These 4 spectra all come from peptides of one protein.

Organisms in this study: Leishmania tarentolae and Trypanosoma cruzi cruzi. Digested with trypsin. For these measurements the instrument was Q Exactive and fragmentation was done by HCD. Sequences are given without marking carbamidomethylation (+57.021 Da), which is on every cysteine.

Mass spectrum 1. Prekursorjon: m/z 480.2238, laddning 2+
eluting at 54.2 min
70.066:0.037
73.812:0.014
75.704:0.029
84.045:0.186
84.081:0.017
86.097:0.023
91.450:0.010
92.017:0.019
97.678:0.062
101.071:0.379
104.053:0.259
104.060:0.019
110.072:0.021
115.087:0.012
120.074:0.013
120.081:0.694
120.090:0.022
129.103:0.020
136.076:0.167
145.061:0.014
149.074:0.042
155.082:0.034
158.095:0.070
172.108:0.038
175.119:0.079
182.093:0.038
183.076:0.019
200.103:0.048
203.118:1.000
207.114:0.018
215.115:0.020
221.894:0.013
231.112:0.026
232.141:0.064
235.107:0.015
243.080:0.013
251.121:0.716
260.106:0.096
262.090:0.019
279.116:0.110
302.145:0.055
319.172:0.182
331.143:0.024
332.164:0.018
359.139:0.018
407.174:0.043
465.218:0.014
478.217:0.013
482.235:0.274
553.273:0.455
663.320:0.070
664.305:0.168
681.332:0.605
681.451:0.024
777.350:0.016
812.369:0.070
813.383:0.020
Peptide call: FMQAYSGR
How sure: 99%
Annotation: 84.045: Imm-Q-NH3, 101.071: Imm-Q, 104.053: Imm-M, 120.081: Imm-F, 136.076: Imm-Y, 145.061: int. SG, 158.095: y(1)-NH3, 172.108: int. QA-CO, 175.119: y(1), 200.103: int. QA, 207.114: int. AY-CO, 215.115: y(2)-NH3, 232.141: y(2), 235.107: int. AY, 251.121: a(2), 260.106: int. MQ, 279.116: b(2), 302.145: y(3)-NH3, 319.172: y(3), 331.143: int. MQA, 332.164: y(6)-H2O^2+, 407.174: b(3), 478.217: b(4), 482.235: y(4), 553.273: y(5), 663.320: y(6)-H2O, 664.305: y(6)-NH3, 681.332: y(6), 812.369: y(7)

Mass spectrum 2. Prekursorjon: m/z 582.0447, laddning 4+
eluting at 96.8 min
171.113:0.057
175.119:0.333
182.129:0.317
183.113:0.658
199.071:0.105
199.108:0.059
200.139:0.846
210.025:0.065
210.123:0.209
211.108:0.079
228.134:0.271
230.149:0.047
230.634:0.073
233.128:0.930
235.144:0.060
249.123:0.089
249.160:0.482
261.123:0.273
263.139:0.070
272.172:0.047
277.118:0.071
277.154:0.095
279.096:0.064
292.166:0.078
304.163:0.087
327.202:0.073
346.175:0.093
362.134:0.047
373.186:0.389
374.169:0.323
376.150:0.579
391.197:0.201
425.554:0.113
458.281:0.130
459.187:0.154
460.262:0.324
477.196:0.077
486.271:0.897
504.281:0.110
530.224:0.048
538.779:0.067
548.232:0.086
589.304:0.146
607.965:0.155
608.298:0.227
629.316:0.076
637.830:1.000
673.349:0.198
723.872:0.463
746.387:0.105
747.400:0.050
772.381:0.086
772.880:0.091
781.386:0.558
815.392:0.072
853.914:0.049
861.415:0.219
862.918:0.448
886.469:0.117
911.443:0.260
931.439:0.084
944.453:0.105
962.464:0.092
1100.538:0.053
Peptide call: QVYLPYDTAPTKMELDRER
How sure: 99%
Annotation: 171.113: int. PT-CO, 175.119: y(1), 199.108: int. PT, 200.139: a(2), 210.123: b(2)-H2O, 211.108: b(2)-NH3, 228.134: b(2), 230.149: int. TK, 230.634: y(3)^2+, 233.128: int. PY-CO, 235.144: int. VY-CO, 249.160: int. YL-CO, 261.123: int. PY, 263.139: int. VY, 277.154: int. YL, 279.096: int. YD, 304.163: y(2), 327.202: int. PTK, 373.186: b(3)-H2O, 374.169: b(3)-NH3, 376.150: int. PYD, 391.197: b(3), 425.554: y(10)^3+, 460.262: y(3), 477.196: int. PYDT, 486.271: b(4)-H2O, 504.281: b(4), 538.779: y(8)^2+, 548.232: int. PYDTA, 589.304: y(9)^2+, 607.965: y(15)^3+, 608.298: y(15)^3+ iso1, 629.316: y(10)-NH3^2+, 637.830: y(10)^2+, 673.349: y(11)^2+, 723.872: y(12)^2+, 746.387: b(6)-H2O, 772.381: y(13)-H2O^2+, 772.880: y(13)-H2O^2+ iso1, 781.386: y(13)^2+, 853.914: y(14)-H2O^2+, 861.415: b(7)-H2O, 862.918: y(14)^2+, 911.443: y(15)^2+, 962.464: b(8)-H2O

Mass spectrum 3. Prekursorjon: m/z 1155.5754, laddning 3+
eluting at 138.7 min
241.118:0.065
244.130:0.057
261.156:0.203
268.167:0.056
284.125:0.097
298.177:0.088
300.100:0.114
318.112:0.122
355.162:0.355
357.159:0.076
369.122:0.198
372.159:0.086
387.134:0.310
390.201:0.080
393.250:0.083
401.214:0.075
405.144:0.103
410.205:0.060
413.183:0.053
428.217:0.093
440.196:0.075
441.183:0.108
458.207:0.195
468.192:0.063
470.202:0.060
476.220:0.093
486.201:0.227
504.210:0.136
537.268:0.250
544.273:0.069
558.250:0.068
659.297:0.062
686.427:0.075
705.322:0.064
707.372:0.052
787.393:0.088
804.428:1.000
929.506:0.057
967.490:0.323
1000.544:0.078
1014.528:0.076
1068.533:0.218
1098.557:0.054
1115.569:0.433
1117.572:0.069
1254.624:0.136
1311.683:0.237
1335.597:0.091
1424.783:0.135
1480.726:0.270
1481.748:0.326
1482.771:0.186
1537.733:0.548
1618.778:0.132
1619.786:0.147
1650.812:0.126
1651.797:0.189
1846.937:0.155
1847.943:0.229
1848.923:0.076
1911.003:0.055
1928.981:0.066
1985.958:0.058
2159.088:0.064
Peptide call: EGMSVPISIFKDQADPVIGPEWTYPGIFENK
How sure: 99%
Annotation: 244.130: y(2)-NH3, 261.156: y(2), 268.167: int. IGP, 284.125: int. ADP, 298.177: int. PIS, 300.100: b(3)-H2O, 318.112: b(3), 387.134: b(4)-H2O, 390.201: y(3), 405.144: b(4), 413.183: int. PEW, 470.202: int. GPEW, 476.220: a(5), 486.201: b(5)-H2O, 504.210: b(5), 537.268: y(4), 544.273: int. PGIFE, 686.427: int. PISIFK, 707.372: y(6), 787.393: y(7)-NH3, 804.428: y(7), 967.490: y(8), 1068.533: y(9), 1254.624: y(10), 1480.726: y(12), 1537.733: y(13), 1618.778: b(15), 1619.786: b(15) iso1, 1650.812: y(14), 1846.937: y(16), 1847.943: y(16) iso1

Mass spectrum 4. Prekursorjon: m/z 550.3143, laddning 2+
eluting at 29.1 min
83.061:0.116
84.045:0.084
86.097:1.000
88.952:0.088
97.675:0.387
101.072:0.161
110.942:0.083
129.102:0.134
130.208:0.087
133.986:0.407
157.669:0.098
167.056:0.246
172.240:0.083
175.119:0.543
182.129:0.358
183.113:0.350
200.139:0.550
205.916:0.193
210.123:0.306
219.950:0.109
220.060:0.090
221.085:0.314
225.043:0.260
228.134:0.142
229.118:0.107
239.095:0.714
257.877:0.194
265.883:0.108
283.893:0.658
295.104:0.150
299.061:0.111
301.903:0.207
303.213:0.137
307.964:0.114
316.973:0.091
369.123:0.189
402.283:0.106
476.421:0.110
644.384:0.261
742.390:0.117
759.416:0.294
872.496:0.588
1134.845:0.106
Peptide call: QVLDNQVKR
How sure: 99%
Annotation: 84.045: Imm-Q-NH3, 86.097: Imm-L/I, 101.072: a(1), 175.119: y(1), 200.139: a(2), 210.123: b(2)-H2O, 228.134: b(2), 303.213: y(2), 402.283: y(3), 644.384: y(5), 742.390: y(6)-NH3, 759.416: y(6), 872.496: y(7)

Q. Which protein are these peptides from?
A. Uncharacterized protein (LtaPh_0700700, A0A640K9E5, Leishmania tarentolae).

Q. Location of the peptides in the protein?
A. QVYLPYDTAPTKMELDRER (75-93), FMQAYSGR (96-103), EGMSVPISIFKDQADPVIGPEWTYPGIFENK (125-155), QVLDNQVKR (182-190).

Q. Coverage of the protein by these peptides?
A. 29% of the protein: 67 of 235 residues.